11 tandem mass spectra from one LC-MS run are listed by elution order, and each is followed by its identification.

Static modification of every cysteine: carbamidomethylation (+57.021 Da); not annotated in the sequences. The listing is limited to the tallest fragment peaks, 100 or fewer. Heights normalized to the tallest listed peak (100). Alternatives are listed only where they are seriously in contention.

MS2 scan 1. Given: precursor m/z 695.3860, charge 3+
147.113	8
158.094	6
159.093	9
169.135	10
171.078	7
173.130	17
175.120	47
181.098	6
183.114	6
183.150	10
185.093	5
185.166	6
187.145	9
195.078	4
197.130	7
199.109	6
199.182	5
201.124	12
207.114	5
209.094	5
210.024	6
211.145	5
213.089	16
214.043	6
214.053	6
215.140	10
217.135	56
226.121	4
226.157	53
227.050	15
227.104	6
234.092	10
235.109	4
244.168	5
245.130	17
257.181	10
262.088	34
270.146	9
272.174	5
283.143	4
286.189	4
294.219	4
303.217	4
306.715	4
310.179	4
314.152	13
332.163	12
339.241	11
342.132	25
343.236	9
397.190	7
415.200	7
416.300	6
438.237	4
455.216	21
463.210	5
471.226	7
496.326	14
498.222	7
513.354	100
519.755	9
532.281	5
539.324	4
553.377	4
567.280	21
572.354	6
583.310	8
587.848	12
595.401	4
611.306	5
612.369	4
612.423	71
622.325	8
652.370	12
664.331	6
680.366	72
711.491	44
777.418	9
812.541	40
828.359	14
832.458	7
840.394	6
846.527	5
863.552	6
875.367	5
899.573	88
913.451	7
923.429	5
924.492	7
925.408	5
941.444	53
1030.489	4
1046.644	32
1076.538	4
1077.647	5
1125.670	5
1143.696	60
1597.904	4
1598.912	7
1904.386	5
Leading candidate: VTGVTNYVM(ox)QYVTVPLRK
Match probability: 0.85
Other contenders: VTGVTNYVM(ox)QYTVVPLRK, probability 0.05
Calculated monoisotopic mass: 2083.1136 Da
Residues whose order the peaks leave open: V1-T2, G3-Y11, V12-T13
Fragment annotation (top candidate): 147.113 [y1]; 173.130 [a2]; 183.114 [b2-18]; 201.124 [b2]; 257.181 [y4^2+]; 286.189 [y2-17]; 303.217 [y2]; 306.715 [y5^2+]; 416.300 [y3]; 496.326 [y4-17]; 513.354 [y4]; 595.401 [y5-17]; 612.423 [y5]; 812.541 [y7]

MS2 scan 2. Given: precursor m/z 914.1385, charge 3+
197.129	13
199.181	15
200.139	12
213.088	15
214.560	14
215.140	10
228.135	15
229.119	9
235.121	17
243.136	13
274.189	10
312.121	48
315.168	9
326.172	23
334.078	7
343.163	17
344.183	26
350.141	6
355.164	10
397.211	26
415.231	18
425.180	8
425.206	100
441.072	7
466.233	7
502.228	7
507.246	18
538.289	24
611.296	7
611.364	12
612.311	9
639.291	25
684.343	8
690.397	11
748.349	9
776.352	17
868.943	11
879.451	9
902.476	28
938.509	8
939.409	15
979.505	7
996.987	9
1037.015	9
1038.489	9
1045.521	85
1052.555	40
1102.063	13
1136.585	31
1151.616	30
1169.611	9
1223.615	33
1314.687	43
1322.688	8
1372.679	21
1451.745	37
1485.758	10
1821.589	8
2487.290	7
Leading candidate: (pyro)-QAELLLPGAEFHHYVGGPTETHVVR
Match probability: 0.99
Calculated monoisotopic mass: 2739.3769 Da
Residues whose order the peaks leave open: Q1-E3, G8-H12, P18-E20, T21-V23, V24-R25
Fragment annotation: 215.140 [EL-28 internal]; 243.136 [EL internal]; 274.189 [y2]; 312.121 [b3]; 355.164 [PGAE internal]; 397.211 [a4]; 425.206 [b4]; 538.289 [b5]; 611.364 [y5]; 639.291 [PGAEFH internal]; 938.509 [y8]; 996.987 [y18^2+]; 1037.015 [y19-17^2+]; 1045.521 [y19^2+]; 1052.555 [y10]; 1102.063 [y20^2+]; 1151.616 [y11]; 1314.687 [y12]; 1451.745 [y13]

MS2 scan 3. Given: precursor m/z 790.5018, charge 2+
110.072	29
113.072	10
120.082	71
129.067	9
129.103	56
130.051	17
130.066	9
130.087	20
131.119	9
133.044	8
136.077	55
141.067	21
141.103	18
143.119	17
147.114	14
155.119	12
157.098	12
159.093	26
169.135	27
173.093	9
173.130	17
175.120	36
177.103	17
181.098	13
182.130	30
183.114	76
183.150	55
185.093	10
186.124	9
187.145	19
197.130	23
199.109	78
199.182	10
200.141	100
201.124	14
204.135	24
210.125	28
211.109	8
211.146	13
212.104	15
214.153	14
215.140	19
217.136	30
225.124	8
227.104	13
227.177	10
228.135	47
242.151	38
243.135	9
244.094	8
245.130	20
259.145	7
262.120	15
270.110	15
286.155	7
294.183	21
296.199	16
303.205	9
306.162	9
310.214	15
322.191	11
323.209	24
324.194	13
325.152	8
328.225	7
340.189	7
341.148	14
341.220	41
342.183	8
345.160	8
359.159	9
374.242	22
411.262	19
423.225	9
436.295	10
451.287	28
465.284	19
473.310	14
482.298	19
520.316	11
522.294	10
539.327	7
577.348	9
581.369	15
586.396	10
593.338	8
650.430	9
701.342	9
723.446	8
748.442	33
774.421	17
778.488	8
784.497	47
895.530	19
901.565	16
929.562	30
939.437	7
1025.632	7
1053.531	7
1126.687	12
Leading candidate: QVILTLQPTLVAVGK
Match probability: 0.99
Calculated monoisotopic mass: 1578.9709 Da
Residues whose order the peaks leave open: Q1-V2, L6-Q7, P8-T9
Fragment annotation: 129.103 [y1-18]; 130.087 [y1-17]; 147.114 [y1]; 186.124 [y2-18]; 200.141 [a2]; 204.135 [y2]; 210.125 [b2-18]; 211.109 [b2-17]; 228.135 [b2]; 303.205 [y3]; 310.214 [ILT-18 internal]; 323.209 [b3-18]; 324.194 [b3-17]; 328.225 [ILT internal]; 341.220 [b3]; 374.242 [y4]; 411.262 [PTLV internal]; 436.295 [b4-18]; 473.310 [y5]; 482.298 [PTLVA internal]; 581.369 [PTLVAV internal]; 586.396 [y6]; 650.430 [b6-18]; 778.488 [b7-18]; 784.497 [y8]; 895.530 [y9-17]; 1025.632 [y10]; 1126.687 [y11]

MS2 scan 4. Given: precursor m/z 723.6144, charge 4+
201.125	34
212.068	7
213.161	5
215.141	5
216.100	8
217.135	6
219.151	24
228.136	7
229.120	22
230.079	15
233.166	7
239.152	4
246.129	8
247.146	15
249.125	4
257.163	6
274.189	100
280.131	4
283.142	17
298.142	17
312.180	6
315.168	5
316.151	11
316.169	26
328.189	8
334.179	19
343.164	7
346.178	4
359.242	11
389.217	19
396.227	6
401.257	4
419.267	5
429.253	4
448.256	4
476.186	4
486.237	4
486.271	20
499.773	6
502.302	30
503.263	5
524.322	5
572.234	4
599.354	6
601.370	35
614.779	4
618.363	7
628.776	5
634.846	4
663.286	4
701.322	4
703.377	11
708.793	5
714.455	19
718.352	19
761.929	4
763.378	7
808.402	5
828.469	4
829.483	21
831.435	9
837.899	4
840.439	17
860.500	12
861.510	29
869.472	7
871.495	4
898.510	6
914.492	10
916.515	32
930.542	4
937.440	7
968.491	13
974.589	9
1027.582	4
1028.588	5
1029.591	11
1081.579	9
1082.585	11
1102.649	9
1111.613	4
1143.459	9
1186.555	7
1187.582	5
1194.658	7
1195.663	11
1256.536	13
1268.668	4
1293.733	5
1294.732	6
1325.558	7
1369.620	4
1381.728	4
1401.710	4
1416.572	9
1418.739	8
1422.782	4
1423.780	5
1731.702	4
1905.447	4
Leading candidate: VFSIPFHKDCGEDGLCISDLVLDVR
Match probability: 0.90
Calculated monoisotopic mass: 2890.3994 Da
Residues whose order the peaks leave open: V1-F2, I4-C16, V24-R25
Fragment annotation: 219.151 [a2]; 247.146 [b2]; 257.163 [y2-17]; 274.189 [y2]; 298.142 [ISD-18 internal]; 316.151 [ISD internal]; 316.169 [b3-18]; 328.189 [DLV internal]; 334.179 [b3]; 389.217 [y3]; 429.253 [b4-18]; 476.186 [CISD internal]; 502.302 [y4]; 601.370 [y5]; 714.455 [y6]; 829.483 [y7]; 898.510 [y8-18]; 916.515 [y8]; 1029.591 [y9]; 1186.555 [b21-18^2+]

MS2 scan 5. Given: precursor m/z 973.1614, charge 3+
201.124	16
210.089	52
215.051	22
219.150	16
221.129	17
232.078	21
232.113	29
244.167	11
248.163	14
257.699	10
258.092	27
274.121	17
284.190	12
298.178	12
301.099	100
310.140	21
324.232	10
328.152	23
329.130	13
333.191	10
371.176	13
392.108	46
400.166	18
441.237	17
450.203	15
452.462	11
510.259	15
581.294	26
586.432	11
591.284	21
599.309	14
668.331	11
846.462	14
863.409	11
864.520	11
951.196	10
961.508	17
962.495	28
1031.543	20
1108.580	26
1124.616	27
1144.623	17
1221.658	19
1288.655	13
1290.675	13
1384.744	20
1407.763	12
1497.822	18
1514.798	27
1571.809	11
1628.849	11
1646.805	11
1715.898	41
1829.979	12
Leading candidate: ACCVPTELSAISMLYLDEYDKVVLK
Match probability: 0.90
Calculated monoisotopic mass: 2916.4323 Da
Residues whose order the peaks leave open: A1-C2, V4-I11, D17-E18, Y19-D20, K21-K25
Fragment annotation: 232.078 [b2]; 298.178 [VPT internal]; 310.140 [PTE-18 internal]; 328.152 [PTE internal]; 392.108 [b3]; 441.237 [PTEL internal]; 586.432 [y5]; 599.309 [PTELSA internal]; 864.520 [y7]; 1108.580 [y9]; 1221.658 [y10]; 1384.744 [y11]; 1497.822 [y12]; 1628.849 [y13]; 1715.898 [y14]

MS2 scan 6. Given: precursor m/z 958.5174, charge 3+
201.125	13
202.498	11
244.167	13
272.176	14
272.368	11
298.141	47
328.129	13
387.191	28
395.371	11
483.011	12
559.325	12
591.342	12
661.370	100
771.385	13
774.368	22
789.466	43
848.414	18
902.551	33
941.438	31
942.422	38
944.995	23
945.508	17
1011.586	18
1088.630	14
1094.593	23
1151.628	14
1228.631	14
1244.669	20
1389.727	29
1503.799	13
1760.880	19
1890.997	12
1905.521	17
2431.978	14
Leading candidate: DSLAWLSLVKEELGDEWLKPELFR
Match probability: 0.90
Calculated monoisotopic mass: 2872.5011 Da
Residues whose order the peaks leave open: D1-A4, W5-L6, S7-V9, E11-L13, G14-E16, P20-R24
Fragment annotation: 201.125 [SL internal]; 298.141 [b3-18]; 387.191 [b4]; 661.370 [y5]; 789.466 [y6]; 902.551 [y7]; 944.995 [y15^2+]; 1088.630 [y8]; 1094.593 [y18^2+]; 1389.727 [y11]; 1760.880 [y14]

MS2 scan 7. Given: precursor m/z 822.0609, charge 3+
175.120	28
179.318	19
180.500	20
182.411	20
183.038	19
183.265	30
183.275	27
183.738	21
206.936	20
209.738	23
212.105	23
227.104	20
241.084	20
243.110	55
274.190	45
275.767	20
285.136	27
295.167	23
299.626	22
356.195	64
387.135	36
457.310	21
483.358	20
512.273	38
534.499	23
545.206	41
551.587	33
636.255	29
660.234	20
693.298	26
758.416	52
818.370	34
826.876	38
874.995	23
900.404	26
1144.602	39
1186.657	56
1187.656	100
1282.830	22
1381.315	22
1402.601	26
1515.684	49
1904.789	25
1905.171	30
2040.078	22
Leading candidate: CPESGEHYEVTLLHFLQEYL
Match probability: 0.90
Calculated monoisotopic mass: 2463.1417 Da
Residues whose order the peaks leave open: C1-E3, S4-E6, H7-E9, V10-L12, L16-E18, Y19-L20
Fragment annotation: 295.167 [y2]; 387.135 [b3]; 545.206 [b9^2+]; 636.255 [b11-18^2+]; 660.234 [b6]; 826.876 [b14^2+]; 900.404 [b15^2+]; 1402.601 [b12]; 1515.684 [b13]

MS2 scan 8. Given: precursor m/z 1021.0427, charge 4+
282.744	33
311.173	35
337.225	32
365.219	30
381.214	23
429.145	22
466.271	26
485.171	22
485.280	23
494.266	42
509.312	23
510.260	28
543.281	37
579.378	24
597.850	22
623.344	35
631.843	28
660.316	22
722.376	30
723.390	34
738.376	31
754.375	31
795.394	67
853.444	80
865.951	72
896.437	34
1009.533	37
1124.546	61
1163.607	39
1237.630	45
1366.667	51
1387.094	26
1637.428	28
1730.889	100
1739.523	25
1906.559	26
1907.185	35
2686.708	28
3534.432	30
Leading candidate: VAVSADPNVPNVVVTGLTLVCSSAPGPLELDLTGDLESFK
Match probability: 0.90
Calculated monoisotopic mass: 4080.0977 Da
Residues whose order the peaks leave open: V1-D6, P7-N8, P10-V12, V13-A24, P25-L28, S38-K40
Fragment annotation: 311.173 [PNV internal]; 365.219 [PGPL internal]; 381.214 [y3]; 494.266 [PGPLE internal]; 509.312 [PNVVV internal]; 510.260 [y4]; 543.281 [b6]; 623.344 [y5]; 738.376 [y6]; 754.375 [b8]; 795.394 [y7]; 853.444 [b9]; 865.951 [y16^2+]; 896.437 [y8]; 1009.533 [y9]; 1124.546 [y10]; 1163.607 [b12]; 1237.630 [y11]; 1366.667 [y12]; 1730.889 [y16]

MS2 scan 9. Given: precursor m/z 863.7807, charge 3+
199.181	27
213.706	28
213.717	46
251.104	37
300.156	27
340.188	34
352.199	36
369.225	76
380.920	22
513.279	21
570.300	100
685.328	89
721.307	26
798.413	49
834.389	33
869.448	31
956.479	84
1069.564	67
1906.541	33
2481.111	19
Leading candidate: ALDYEELPELSFILSALDGGSPPR
Match probability: 0.90
Calculated monoisotopic mass: 2588.3010 Da
Residues whose order the peaks leave open: A1-D3, Y4-E6, P8-I13, G20-S21, P22-R24
Fragment annotation: 300.156 [b3]; 340.188 [ELP internal]; 352.199 [y3-17]; 369.225 [y3]; 513.279 [y5]; 570.300 [y6]; 685.328 [y7]; 721.307 [b6]; 798.413 [y8]; 834.389 [b7]; 869.448 [y9]; 956.479 [y10]; 1069.564 [y11]

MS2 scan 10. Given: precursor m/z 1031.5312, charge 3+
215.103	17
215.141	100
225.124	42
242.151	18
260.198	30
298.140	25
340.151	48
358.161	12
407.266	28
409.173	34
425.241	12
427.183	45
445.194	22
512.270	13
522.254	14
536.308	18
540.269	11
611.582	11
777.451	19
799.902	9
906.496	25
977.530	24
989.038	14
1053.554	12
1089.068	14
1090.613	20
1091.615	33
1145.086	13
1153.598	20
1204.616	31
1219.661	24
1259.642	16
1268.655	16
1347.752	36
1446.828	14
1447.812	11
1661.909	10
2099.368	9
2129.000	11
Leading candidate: ELDSLQTEAESLDNTVKELAEQLEFIK
Match probability: 0.99
Calculated monoisotopic mass: 3091.5449 Da
Residues whose order the peaks leave open: E1-D3, L5-T7, S11-D13, N14-T15, Q22-L23, I26-K27
Fragment annotation: 215.141 [a2]; 225.124 [b2-18]; 242.151 [LQ internal]; 260.198 [y2]; 340.151 [b3-18]; 358.161 [b3]; 407.266 [y3]; 427.183 [b4-18]; 445.194 [b4]; 536.308 [y4]; 540.269 [b5-18]; 777.451 [y6]; 906.496 [y7]; 977.530 [y8]; 989.038 [y17^2+]; 1053.554 [y18^2+]; 1089.068 [y19^2+]; 1090.613 [y9]; 1145.086 [y20-17^2+]; 1153.598 [y20^2+]; 1219.661 [y10]; 1259.642 [y22-17^2+]; 1347.752 [y11]; 1446.828 [y12]; 1661.909 [y14]

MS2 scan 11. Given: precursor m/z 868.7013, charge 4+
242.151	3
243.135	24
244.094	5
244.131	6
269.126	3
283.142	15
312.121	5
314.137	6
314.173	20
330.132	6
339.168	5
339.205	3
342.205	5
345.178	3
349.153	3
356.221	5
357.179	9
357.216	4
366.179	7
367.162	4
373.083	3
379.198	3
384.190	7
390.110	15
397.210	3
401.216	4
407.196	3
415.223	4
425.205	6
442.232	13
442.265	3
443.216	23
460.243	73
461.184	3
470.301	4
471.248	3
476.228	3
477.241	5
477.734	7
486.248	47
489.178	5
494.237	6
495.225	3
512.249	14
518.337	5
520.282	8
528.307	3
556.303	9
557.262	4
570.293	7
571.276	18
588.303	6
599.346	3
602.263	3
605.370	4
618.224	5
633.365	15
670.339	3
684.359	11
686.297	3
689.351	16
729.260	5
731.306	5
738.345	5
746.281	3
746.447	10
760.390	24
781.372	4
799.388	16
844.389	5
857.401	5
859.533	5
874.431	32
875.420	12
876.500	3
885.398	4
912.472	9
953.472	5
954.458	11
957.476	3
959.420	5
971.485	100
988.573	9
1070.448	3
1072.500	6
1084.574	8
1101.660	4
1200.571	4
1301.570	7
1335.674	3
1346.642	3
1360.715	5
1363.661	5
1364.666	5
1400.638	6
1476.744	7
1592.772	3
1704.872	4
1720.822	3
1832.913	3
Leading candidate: IEAELQDICNDVLELLDKYLIPNATQPESK
Match probability: 0.99
Calculated monoisotopic mass: 3470.7491 Da
Residues whose order the peaks leave open: I1-E2, N10-D11, L13-K18, Y19-L20, P27-K30
Fragment annotation: 242.151 [LQ internal]; 243.135 [b2]; 244.094 [QD internal]; 244.131 [DK internal]; 283.142 [PNA internal]; 312.121 [EAE-18 internal]; 314.137 [PES internal]; 314.173 [b3]; 330.132 [EAE internal]; 342.205 [VLE internal]; 345.178 [y6^2+]; 356.221 [LEL internal]; 357.179 [LQD internal]; 357.216 [LDK internal]; 384.190 [PNAT internal]; 390.110 [CND internal]; 407.196 [DKY internal]; 415.223 [a4]; 425.205 [b4-18]; 442.232 [y4-18]; 443.216 [b4]; 460.243 [y4]; 470.301 [LLDK internal]; 471.248 [ELLD internal]; 477.241 [y9-18^2+]; 477.734 [y9-17^2+]; 486.248 [y9^2+]; 489.178 [CNDV internal]; 512.249 [PNATQ internal]; 518.337 [KYLI internal]; 520.282 [LDKY internal]; 528.307 [a5]; 556.303 [b5]; 570.293 [y5-18]; 571.276 [y5-17]; 588.303 [y5]; 684.359 [b6]; 689.351 [y6]; 760.390 [y7]; 781.372 [b7-18]; 799.388 [b7]; 857.401 [y8-17]; 874.431 [y8]; 912.472 [b8]; 953.472 [y9-18]; 954.458 [y9-17]; 971.485 [y9]; 1072.500 [b9]; 1084.574 [y10]; 1301.570 [b11]; 1360.715 [y12]; 1400.638 [b12]

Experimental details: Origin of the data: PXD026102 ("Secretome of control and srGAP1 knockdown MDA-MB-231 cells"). The sample was sourced from Homo sapiens. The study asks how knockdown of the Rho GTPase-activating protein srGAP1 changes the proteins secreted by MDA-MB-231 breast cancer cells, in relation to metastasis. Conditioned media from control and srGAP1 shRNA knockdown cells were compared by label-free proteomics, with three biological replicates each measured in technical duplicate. Conditions of this sample: strain: MDA-MB-231; material: conditioned medium (secretome); health: breast cancer; time: 48 h conditioning. enzyme=trypsin. MS instrument: Q Exactive HF.